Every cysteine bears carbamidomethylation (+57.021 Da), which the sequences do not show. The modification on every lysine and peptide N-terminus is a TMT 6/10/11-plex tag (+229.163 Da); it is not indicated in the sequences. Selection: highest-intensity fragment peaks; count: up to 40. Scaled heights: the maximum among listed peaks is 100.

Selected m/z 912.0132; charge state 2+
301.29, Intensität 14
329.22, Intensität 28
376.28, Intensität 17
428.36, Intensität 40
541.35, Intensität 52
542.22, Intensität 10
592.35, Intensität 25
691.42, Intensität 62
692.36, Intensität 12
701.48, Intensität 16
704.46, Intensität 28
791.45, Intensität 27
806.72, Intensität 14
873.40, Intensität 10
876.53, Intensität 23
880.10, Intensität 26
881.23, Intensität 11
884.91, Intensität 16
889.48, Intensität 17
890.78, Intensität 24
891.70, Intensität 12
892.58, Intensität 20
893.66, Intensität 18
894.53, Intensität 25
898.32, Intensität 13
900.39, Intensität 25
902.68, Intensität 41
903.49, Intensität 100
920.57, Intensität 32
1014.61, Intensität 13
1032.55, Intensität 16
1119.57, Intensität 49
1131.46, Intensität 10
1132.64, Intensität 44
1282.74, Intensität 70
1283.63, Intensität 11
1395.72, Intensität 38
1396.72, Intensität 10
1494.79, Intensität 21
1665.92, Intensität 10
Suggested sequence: VVIYSEPDVSEK, probability 99%
Mods: only the fixed ones
Chemical formula: C77[13C]8H137N15[15N]2O26
Matched intensity: 74%
Cleavages seen: 9 of 11
From protein: Beta/gamma crystallin domain-containing protein 1 (CRYBG1, Q9Y4K1)
Position in protein: 1432-1443
Organism: Homo sapiens
Precursor neutral mass: 1822.012 Da
Order not shown by the fragments: P7-D8, S10-E11
Marked peaks:
- 376.28: y1 +K
- 592.35: y3 +SE
- 691.42: y4 +V
- 903.49: y6 +PD
- 1032.55: y7 +E
- 1119.57: y8 +S
- 1282.74: y9 +Y
- 1395.72: y10 +I
- 1494.79: y11 +V
- 329.22: b1 +V
- 428.36: b2 +V
- 541.35: b3 +I
- 704.46: b4 +Y
- 791.45: b5 +S
- 920.57: b6 +E
- 1132.64: b8 +PD
- 1014.61: y7-H2O
- 301.29: a1
- 892.58: a6
- 902.68: precursor-H2O++
- 542.22: b3 isotope
- 692.36: y4 isotope
- 1283.63: y9 isotope
- 1396.72: y10 isotope

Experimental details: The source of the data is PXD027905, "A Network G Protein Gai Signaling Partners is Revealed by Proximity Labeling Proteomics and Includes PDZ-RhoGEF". The material is from Homo sapiens. Digestion protease: trypsin. The peptide ions were fragmented by CID; the mass spectrometer was Orbitrap Fusion. Fragment tolerance: 0.5 m/z.